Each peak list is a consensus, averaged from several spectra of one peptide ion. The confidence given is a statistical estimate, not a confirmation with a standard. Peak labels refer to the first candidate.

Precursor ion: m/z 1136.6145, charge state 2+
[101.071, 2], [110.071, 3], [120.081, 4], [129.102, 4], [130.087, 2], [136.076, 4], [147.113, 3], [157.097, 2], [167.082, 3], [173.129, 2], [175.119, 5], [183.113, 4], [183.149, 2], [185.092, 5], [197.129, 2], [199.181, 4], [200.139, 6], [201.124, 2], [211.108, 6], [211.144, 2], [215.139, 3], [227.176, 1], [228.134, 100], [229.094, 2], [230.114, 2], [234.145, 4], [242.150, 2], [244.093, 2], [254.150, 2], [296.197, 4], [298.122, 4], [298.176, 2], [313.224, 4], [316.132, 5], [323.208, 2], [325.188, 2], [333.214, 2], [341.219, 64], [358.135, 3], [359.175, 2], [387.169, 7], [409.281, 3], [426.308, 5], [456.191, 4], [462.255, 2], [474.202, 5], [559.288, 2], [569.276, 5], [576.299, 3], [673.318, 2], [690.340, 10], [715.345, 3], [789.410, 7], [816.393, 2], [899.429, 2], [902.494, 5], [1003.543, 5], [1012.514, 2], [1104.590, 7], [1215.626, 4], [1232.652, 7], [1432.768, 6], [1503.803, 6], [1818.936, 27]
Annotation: 228.134 (b2) | 341.219 (b3) | 1818.936 (y17) | 690.340 (y6) | 1232.652 (y11) | 1104.590 (y10) | 387.169 (internal PSMA) | 789.410 (y7) | 1432.768 (y13) | 211.108 (b2-NH3) | 200.139 (a2) | 1503.803 (y14) | 1003.543 (y9) | 185.092 (internal PS) | 316.132 (internal PSM) | 902.494 (y8) | 474.202 (internal PSMAS) | 234.145 (y2) | 313.224 (a3) | 129.102 (y1-H2O) | 183.113 (internal SI-H2O) | 1215.626 (y11-NH3) | 199.181 (internal LI-CO) | 298.122 (internal PSM-H2O) | 147.113 (y1) | 167.082 (internal PS-H2O) | 358.135 (internal NNE) | 576.299 (y5) | 215.139 (internal TL) | 211.144 (internal IP) | 333.214 (y3) | 323.208 (b3-H2O) | 230.114 (internal QT) | 197.129 (internal TL-H2O) | 183.149 (internal IP-CO) | 201.124 (internal SI) | 244.093 (internal NE) | 298.176 (internal IPS) | 242.150 (internal IQ) | 130.087 (y1-NH3) | 101.071 (imm. Q) | 229.094 (internal NN) | 673.318 (y6-NH3) | 462.255 (y4) | 157.097 (internal PS-CO) | 173.129 (internal SI-CO) | 227.176 (internal LI)
Best candidate: LNLIPSMASIQTTLVNNEVSK, high, 99%
Modifications: none
Theoretical neutral mass: 2271.2144 Da
From protein: Protein YdgA (ydgA, P77804)
Organism: Escherichia coli
Order taken from the database: L1-N2, P5-M7, S9-I10

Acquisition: The material is from Escherichia coli. MS2 fragmentation method: HCD.